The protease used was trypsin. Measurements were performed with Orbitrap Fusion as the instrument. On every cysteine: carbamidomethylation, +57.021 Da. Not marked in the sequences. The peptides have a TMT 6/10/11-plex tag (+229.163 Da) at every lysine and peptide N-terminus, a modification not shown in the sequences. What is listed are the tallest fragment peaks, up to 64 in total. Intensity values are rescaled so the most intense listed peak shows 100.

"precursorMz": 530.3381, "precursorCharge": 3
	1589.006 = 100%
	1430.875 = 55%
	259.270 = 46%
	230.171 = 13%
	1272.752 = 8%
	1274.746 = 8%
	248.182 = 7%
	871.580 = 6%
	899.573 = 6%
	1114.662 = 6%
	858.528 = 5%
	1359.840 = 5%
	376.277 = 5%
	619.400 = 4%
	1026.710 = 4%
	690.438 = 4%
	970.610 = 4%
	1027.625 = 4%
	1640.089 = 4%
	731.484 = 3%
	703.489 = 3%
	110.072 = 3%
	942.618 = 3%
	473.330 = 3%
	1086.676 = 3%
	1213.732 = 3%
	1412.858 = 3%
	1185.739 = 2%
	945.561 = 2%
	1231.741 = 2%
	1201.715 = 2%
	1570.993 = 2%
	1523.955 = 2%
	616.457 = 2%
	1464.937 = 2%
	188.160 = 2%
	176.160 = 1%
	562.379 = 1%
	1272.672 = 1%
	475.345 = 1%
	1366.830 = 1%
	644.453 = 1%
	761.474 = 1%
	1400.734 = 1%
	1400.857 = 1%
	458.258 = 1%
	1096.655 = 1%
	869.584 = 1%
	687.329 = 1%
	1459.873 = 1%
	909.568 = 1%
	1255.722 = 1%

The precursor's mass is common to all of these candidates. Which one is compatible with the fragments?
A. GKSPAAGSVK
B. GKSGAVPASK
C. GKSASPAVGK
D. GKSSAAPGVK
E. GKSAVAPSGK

Candidate A, GKSPAAGSVK. b and y ions with a match: 15 for A, 6 for B, 6 for C, 8 for D and 6 for E.

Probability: 99%
Interpreted peaks:
whole tag 230.17
y1 376.28
y2 475.35
y3 562.38
a2 616.46
y4 619.40
b2 644.45
y5 690.44
a3 703.49
b3 731.48
y6 761.47
y7 858.53
a5 871.58
b5 899.57
a6 942.62
y8 945.56
b6 970.61
b7 1027.63
a8 1086.68
b8-H2O 1096.66
b8 1114.66
a9 1185.74
b9 1213.73
precursor 1589.01